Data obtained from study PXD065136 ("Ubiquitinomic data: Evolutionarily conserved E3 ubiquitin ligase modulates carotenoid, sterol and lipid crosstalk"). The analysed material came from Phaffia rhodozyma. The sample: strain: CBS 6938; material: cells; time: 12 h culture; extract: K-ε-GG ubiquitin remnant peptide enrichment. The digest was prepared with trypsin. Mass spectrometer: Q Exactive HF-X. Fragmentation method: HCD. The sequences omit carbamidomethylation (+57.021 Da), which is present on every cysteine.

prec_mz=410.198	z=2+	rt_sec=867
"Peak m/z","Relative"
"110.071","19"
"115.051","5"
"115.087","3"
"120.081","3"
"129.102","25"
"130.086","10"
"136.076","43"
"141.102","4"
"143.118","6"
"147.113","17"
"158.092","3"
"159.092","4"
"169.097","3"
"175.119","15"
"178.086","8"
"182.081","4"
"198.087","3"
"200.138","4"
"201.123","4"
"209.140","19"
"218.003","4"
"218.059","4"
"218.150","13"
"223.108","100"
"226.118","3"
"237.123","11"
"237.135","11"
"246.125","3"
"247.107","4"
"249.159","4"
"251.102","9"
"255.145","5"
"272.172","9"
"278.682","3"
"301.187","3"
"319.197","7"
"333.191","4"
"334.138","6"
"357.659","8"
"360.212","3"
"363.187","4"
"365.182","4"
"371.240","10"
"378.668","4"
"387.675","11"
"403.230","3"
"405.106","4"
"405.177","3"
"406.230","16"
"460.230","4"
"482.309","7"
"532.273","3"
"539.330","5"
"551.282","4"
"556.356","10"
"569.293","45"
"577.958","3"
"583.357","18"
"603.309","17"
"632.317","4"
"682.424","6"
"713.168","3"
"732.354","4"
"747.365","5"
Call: SYYSTAK
How sure: very high, 99%
Elemental formula: C37H54N8O13
Calculated mass: 818.3810 Da
Share of listed intensity explained: 49%
Cleavages seen: 6 of 6
Protein match: Equilibrative nucleoside transporter protein (A0A0F7SSF7)
Protein positions: 21-27
Protein's organism: Phaffia rhodozyma
Residues the ladder does not order: none
Fragment matches: 129.102: y1-H2O, 130.086: y1-NH3, 136.076: imm Y, 147.113: y1, 200.138: y2-H2O, 201.123: y2-NH3, 218.150: y2, 223.108: a2, 251.102: b2, 301.187: y3-H2O, 319.197: y3, 406.230: y4, 551.282: y5-H2O, 569.293: y5, 732.354: y6